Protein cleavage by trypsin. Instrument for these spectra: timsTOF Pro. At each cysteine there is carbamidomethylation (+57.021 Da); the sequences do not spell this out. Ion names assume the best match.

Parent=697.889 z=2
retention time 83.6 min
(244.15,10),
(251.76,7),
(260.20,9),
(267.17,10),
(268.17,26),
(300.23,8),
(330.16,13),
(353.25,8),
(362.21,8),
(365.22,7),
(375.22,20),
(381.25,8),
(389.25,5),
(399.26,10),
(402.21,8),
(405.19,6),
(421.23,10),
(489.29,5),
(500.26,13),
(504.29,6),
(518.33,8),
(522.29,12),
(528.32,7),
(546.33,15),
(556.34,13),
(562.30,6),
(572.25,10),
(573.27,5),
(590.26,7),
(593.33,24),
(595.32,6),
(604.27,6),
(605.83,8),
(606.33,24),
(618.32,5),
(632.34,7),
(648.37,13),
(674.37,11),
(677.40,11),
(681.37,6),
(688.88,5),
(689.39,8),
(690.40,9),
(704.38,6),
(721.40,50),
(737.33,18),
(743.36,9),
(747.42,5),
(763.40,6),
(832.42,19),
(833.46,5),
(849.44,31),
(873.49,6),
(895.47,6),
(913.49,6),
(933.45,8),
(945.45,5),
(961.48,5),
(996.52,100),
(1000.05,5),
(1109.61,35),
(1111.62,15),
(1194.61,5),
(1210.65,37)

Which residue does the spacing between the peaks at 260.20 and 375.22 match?
The spacing of 115.02 matches aspartate (D), whose residue mass is 115.03.

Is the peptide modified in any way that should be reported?
No reportable modification.

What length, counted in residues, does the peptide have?
12 residues in total.

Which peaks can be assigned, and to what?
996.52 -> y8; 721.40 -> y6; 1210.65 -> y10; 1109.61 -> y9; 849.44 -> y7; 268.17 -> b3-H2O; 593.33 -> y5; 375.22 -> y3; 832.42 -> y7-NH3; 546.33 -> b5; 522.29 -> y4; 674.37 -> b6; 399.26 -> b4; 260.20 -> y2; 381.25 -> b4-H2O; 605.83 -> y10^2; 362.21 -> int(TLF); 528.32 -> b5-H2O; 873.49 -> b8; 504.29 -> y4-H2O; 688.88 -> precursor-H2O^2

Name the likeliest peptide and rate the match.
ALTLFQQAFDLK 99%

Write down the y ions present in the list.
y2, y3, y4, y5, y6, y7, y8, y9 and y10.

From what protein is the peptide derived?
Iron complex outermembrane recepter protein (SAMN05444388_101451, A0A1M5GK54), residues 717 to 728 (shared; other genes: 1).